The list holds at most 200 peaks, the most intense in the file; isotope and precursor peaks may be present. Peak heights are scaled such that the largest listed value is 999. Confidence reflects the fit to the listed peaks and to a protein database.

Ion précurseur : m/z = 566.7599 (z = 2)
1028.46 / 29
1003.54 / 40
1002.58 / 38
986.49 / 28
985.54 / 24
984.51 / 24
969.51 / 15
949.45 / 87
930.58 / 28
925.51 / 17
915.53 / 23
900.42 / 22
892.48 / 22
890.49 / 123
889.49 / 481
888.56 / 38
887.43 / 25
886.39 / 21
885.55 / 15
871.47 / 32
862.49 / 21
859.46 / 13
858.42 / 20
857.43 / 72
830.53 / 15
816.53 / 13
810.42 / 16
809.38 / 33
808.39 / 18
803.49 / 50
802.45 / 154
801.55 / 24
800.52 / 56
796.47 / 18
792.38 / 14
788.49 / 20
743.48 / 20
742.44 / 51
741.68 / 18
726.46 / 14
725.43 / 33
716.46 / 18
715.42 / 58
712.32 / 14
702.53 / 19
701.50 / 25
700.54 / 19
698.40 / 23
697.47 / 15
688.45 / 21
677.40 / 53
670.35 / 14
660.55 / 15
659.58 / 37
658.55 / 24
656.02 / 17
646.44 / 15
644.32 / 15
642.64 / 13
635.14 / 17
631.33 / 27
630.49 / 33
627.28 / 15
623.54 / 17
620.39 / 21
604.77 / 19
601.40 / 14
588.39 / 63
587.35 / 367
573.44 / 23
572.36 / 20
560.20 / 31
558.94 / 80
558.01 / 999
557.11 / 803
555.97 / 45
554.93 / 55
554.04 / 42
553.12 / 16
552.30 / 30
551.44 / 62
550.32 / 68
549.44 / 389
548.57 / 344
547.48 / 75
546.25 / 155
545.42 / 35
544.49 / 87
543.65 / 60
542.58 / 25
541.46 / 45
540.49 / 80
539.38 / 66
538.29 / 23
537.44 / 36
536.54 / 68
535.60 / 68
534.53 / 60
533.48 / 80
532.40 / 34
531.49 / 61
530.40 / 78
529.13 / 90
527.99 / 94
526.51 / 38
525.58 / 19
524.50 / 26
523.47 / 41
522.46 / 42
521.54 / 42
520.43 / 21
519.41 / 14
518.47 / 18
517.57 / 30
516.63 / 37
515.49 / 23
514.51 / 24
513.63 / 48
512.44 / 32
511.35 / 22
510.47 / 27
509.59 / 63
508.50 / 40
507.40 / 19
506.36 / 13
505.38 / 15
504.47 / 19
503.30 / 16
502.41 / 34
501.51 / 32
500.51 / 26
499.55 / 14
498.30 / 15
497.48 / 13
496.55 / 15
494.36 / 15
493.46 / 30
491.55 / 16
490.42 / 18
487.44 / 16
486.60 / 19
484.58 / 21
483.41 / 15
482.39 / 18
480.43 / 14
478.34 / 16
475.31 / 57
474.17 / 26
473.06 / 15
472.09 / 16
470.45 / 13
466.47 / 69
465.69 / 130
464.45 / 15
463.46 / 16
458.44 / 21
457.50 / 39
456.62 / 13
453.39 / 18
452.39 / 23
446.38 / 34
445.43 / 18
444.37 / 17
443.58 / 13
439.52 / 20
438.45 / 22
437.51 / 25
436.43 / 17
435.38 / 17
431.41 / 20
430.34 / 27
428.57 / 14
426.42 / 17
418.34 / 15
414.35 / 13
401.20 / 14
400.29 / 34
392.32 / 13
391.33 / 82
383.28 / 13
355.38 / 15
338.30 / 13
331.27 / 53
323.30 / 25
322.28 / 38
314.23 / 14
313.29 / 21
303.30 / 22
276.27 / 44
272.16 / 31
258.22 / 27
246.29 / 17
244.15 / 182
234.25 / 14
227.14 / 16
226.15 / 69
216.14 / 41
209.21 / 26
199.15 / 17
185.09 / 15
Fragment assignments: {"276.27": "y2", "391.33": "y3", "587.35": "y5", "715.42": "y6", "802.45": "y7", "889.49": "y8", "244.15": "b2", "331.27": "b3", "546.25": "b5", "742.44": "b7", "857.43": "b8", "986.49": "b9", "258.22": "y2-H2O", "698.40": "y6-NH3", "871.47": "y8-H2O", "226.15": "b2-H2O", "400.29": "b4-H2O", "216.14": "a2", "558.01": "parent-H2O^2", "392.32": "y3 iso1", "588.39": "y5 iso1", "716.46": "y6 iso1", "743.48": "b7 iso1", "803.49": "y7 iso1", "858.42": "b8 iso1", "890.49": "y8 iso1"}
Likeliest peptide: NESSQPVDEK [high]
PTMs: none
Matched intensity: 33%
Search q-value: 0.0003
Measured neutral mass: 1131.505 Da
Residues the ladder does not order: N1-E2, P6-V7

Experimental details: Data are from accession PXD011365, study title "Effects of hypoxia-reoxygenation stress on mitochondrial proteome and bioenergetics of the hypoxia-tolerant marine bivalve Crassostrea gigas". The specimen is from Magallana gigas. Sample conditions: material: gill mitochondria; extract: phosphoprotein-enriched mitochondrial proteins. Protease used: trypsin. Fragment tolerance: 0.5 m/z.